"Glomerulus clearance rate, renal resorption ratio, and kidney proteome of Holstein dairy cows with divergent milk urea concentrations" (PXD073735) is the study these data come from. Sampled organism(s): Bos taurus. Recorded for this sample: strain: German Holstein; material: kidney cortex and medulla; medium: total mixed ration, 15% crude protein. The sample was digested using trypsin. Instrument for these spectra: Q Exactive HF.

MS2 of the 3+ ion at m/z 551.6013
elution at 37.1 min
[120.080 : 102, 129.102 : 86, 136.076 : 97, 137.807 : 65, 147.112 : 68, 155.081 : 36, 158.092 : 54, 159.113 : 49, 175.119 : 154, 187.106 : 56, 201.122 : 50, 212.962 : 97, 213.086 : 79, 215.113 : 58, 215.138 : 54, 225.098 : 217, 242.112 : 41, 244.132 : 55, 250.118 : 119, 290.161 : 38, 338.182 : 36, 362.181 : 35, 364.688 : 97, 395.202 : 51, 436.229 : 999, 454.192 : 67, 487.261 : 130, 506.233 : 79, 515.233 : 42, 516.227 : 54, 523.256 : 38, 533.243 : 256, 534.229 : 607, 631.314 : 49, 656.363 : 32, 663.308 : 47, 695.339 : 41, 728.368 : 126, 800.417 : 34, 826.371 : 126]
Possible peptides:
1) QVQDLEPDPGSPGSAR	high
Formula: C68H109N21O27 | Calculated monoisotopic mass: 1651.7802 Da | Precursor mass error: +1.1 ppm | Explained intensity: 22% | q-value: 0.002 | Source protein: ADP-ribosylhydrolase ARH3 (ADPRS, Q3SYV9) | Order taken from the database: Q1-D8, G10-S11, P12-A15
Labelled peaks:
[120.080 : 102 "unassigned", 129.102 : 86 "unassigned", 136.076 : 97 "unassigned", 137.807 : 65 "unassigned", 147.112 : 68 "unassigned", 155.081 : 36 "unassigned", 158.092 : 54 "y1-NH3", 159.113 : 49 "unassigned", 175.119 : 154 "y1", 187.106 : 56 "unassigned", 201.122 : 50 "unassigned", 212.962 : 97 "unassigned", 213.086 : 79 "unassigned", 215.113 : 58 "unassigned", 215.138 : 54 "unassigned", 225.098 : 217 "unassigned", 242.112 : 41 "int. PGS", 244.132 : 55 "y5 2+", 250.118 : 119 "unassigned", 290.161 : 38 "unassigned", 338.182 : 36 "b3-H2O", 362.181 : 35 "unassigned", 364.688 : 97 "y8 2+", 395.202 : 51 "unassigned", 436.229 : 999 "unassigned", 454.192 : 67 "b4-NH3", 487.261 : 130 "y5", 506.233 : 79 "unassigned", 515.233 : 42 "unassigned", 516.227 : 54 "unassigned", 523.256 : 38 "unassigned", 533.243 : 256 "unassigned", 534.229 : 607 "unassigned", 631.314 : 49 "y7", 656.363 : 32 "unassigned", 663.308 : 47 "unassigned", 695.339 : 41 "b6-H2O", 728.368 : 126 "y8", 800.417 : 34 "unassigned", 826.371 : 126 "y9-NH3"]